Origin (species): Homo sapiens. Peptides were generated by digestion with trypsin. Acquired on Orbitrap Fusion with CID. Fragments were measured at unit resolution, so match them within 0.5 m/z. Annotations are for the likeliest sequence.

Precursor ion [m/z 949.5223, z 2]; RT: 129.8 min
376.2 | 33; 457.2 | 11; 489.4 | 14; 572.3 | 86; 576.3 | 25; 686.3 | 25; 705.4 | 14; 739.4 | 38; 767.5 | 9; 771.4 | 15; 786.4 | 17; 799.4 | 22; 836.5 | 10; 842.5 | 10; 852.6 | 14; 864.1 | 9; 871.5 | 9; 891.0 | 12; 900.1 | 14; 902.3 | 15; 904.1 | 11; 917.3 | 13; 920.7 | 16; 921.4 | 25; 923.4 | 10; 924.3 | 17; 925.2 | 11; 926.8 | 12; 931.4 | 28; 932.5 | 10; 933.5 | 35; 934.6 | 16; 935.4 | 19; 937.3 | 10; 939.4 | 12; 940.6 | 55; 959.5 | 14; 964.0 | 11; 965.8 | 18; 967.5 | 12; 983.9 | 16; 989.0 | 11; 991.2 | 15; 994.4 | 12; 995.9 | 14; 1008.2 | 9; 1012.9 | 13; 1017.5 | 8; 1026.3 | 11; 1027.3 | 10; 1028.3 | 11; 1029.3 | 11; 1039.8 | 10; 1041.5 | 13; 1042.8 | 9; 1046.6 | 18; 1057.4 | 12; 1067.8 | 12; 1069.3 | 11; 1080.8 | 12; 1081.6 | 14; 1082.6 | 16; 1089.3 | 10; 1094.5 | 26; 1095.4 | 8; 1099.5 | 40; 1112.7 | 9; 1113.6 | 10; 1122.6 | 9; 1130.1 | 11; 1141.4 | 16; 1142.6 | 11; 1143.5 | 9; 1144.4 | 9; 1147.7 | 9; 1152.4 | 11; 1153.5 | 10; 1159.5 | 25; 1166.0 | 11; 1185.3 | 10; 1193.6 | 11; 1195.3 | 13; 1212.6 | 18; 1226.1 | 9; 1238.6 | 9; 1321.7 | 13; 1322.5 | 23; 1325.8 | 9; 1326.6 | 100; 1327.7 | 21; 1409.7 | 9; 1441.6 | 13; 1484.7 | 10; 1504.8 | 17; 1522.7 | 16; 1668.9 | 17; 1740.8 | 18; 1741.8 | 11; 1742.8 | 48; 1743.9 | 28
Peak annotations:
ion	m/z
y1	376.2
y2	489.4
y3	576.3
y4	739.4
y5	852.6
y6	939.4
y7	1099.5
y8	1212.6
y9	1326.6
y10	1441.6
b3	457.2
b4	572.3
b5	686.3
b6	799.4
b7	959.5
b8	1046.6
b9	1159.5
b10	1322.5
b11	1409.7
b12	1522.7
b12-H2O	1504.8
precursor-H2O^2+	940.6
y9 isotope	1327.7
Peptide: [+229.1629]-GGLDNIC[+57.0215]SIYSLK[+229.1629]
Match confidence: 99%
Modifications: a TMT 6/10/11-plex tag on the N-terminus, carbamidomethylation on C7 and a TMT 6/10/11-plex tag on K13 | Formula: C78[13C]8H142N18[15N]2O25S | Monoisotopic mass: 1897.0385 Da | Precursor mass error: -4.4 ppm | Matched intensity: 39% | Bond coverage: 10 of 12 | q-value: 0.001 | Taxon: Homo sapiens | Termini: one end was not made by the enzyme